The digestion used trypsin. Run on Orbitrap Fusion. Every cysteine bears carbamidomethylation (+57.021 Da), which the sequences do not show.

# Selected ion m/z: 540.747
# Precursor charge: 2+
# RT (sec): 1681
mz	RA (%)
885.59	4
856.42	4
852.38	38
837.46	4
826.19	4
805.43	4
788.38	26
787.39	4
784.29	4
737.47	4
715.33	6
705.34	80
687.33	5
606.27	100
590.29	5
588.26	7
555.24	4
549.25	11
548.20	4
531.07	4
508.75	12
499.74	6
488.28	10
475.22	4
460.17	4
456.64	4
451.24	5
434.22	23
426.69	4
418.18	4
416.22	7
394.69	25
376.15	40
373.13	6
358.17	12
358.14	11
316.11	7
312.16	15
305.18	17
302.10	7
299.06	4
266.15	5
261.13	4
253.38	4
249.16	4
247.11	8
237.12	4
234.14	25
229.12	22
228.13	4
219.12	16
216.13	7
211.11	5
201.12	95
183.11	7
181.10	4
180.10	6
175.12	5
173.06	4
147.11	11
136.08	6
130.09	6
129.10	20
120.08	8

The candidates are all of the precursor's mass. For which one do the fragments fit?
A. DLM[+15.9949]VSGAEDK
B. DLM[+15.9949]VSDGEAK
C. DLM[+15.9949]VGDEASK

C - DLM[+15.9949]VGDEASK.

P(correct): 99%
Identified fragments: {"y1-H2O": 129.10, "y1-NH3": 130.09, "y1": 147.11, "GD internal": 173.06, "a2": 201.12, "b2-H2O": 211.11, "y2-H2O": 216.13, "M[+15.9949]V-CO internal": 219.12, "b2": 229.12, "y2": 234.14, "M[+15.9949]V internal": 247.11, "LM[+15.9949] internal": 261.13, "GDE internal": 302.10, "y3": 305.18, "b3-CH4SO": 312.16, "DEA internal": 316.11, "b3-H2O": 358.14, "GDEA internal": 373.13, "b3": 376.15, "y8-CH4SO²⁺": 394.69, "y4-H2O": 416.22, "y8-NH3²⁺": 418.18, "y8²⁺": 426.69, "y4": 434.22, "b4": 475.22, "prec-CH4SO²⁺": 508.75, "y5": 549.25, "y6-H2O": 588.26, "y6": 606.27, "y7-H2O": 687.33, "y7": 705.34, "y8-CH4SO": 788.38, "y8": 852.38}